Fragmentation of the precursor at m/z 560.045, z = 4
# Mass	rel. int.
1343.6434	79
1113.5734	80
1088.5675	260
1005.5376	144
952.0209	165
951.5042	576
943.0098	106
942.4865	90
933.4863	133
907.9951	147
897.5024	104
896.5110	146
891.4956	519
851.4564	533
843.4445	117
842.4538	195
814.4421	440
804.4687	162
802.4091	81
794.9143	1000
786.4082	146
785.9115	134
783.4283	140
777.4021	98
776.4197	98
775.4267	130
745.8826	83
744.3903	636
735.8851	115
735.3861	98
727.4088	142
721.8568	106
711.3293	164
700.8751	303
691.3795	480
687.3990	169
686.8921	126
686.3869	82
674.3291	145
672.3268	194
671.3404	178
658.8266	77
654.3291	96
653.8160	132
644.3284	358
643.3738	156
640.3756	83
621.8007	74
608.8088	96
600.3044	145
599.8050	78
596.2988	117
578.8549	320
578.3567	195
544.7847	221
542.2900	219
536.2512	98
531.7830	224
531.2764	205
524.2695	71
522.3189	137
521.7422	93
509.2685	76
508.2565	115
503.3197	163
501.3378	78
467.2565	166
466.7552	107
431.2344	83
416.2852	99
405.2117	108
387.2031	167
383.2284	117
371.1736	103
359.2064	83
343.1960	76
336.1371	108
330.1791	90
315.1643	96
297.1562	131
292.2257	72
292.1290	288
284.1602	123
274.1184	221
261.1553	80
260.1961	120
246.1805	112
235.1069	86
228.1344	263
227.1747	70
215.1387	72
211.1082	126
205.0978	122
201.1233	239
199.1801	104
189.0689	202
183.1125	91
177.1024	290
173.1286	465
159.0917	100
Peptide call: MGFSLLTSLAQHHSSHSGLVK
Probability correct: 0.99
Next best: none
PTMs: none
Chemical formula: C98H157N29O29S
Calculated monoisotopic mass: 2236.1423 Da
Protein: Zinc finger protein 319 (ZNF319, Q9P2F9)
Organism: Homo sapiens
Order taken from the database: M1-G2, G18-L19, V20-K21
Peak annotations:
- 794.9143: y15++
- 744.3903: y14++
- 951.5042: y9
- 851.4564: y16++
- 814.4421: y8
- 644.3284: y12++
- 700.8751: y13++
- 292.1290: int. GFS
- 1088.5675: y10
- 544.7847: y10++
- 274.1184: int. GFS-H2O
- 189.0689: b2
- 842.4538: y16-H2O++
- 467.2565: y9-H2O++
- 503.3197: y5
- 907.9951: y17++
- 786.4082: y15-NH3++
- 600.3044: y11-NH3++
- 727.4088: y7
- 785.9115: y15-H2O++
- 933.4863: y9-H2O
- 508.2565: a5
- 735.8851: y14-NH3++
- 246.1805: y2
- 336.1371: b3
- 405.2117: int. GFSL
- 943.0098: y18-NH3++
- 416.2852: y4
- 536.2512: b5
- 735.3861: y14-H2O++
- 608.8088: y11++
- 640.3756: y6
- 599.8050: y11-H2O++

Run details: Organism: Homo sapiens. Experimental condition: strain: U2OS; treatment: untreated; time: 0 h; extract: His10-SUMO-2 conjugate purification (denaturing). Digestion: trypsin. The experiment used HCD for fragmentation.